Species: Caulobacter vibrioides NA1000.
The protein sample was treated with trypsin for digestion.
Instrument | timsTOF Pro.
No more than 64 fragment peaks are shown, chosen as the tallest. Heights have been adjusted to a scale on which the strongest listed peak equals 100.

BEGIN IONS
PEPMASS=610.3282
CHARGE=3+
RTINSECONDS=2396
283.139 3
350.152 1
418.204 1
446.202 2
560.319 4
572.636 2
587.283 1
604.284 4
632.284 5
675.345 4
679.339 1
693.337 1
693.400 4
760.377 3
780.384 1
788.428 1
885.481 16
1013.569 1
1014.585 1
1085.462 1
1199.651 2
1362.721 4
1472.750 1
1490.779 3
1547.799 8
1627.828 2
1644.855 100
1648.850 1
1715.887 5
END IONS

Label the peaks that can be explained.
283.139 int PGQ, 350.152 int YW, 446.202 int PGQY, 560.319 y5, 572.636 y15+++, 632.284 int PGQYW, 675.345 y6, 760.377 int PGQYWK, 788.428 y7, 885.481 y8, 1013.569 y9, 1199.651 y10, 1362.721 y11, 1490.779 y12, 1547.799 y13, 1627.828 y14-NH3, 1644.855 y14, 1715.887 y15

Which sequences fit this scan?
LAPGQYWKPLDGGWIK
Match confidence: 0.99